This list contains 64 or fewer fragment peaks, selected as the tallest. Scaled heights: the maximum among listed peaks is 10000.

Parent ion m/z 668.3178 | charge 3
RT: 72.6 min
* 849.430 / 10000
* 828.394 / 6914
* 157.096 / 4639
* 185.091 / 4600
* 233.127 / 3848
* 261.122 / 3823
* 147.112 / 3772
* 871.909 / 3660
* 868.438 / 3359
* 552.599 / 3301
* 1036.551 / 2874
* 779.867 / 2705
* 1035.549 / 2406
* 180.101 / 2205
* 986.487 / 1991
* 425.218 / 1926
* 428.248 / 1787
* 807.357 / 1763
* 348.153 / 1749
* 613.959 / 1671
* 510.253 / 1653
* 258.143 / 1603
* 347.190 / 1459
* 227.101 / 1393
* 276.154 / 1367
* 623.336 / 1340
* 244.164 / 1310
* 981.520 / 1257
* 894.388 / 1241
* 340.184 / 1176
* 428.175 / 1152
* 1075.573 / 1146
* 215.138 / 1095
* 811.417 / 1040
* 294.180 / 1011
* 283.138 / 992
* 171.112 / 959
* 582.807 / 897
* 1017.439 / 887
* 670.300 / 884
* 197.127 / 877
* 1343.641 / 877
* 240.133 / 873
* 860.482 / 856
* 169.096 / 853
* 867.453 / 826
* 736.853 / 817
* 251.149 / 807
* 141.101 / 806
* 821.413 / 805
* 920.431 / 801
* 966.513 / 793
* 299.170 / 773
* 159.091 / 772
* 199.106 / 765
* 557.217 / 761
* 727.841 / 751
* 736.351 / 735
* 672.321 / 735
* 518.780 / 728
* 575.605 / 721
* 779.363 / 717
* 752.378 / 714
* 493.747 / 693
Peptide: YPSPSQDELHPEIYAEK (confidence 99%)
Chemical formula: C90H131N21O31
Measured neutral mass: 2001.932 Da
Order taken from the database: D7-L9
Identified fragments:
147.112 y1
157.096 internal PS-CO
185.091 internal PS
199.106 internal PE-CO
227.101 internal PE
233.127 a2
251.149 internal LH
258.143 y2-H2O
261.122 b2
276.154 y2
340.184 internal PEI
347.190 y3
348.153 b3
425.218 y7++
428.175 internal PSQD
493.747 y8++
510.253 y4
552.599 y14+++
557.217 internal PSQDE
613.959 y16+++
623.336 y5
670.300 internal PSQDEL
672.321 y11++
727.841 y12-NH3++
736.351 y12++
736.853 y12++ isotope
752.378 y6
779.867 y13++
828.394 y14++
849.430 y7
871.909 y15++
920.431 y16++
986.487 y8
1017.439 b9
1343.641 y11

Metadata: Organism(s): Sparus aurata. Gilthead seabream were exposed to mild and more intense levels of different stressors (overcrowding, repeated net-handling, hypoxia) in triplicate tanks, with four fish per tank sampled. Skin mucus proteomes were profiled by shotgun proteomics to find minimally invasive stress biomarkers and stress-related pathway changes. Experimental condition: material: skin mucus; treatment: hypoxia. Protease used: trypsin. Which instrument? Q Exactive.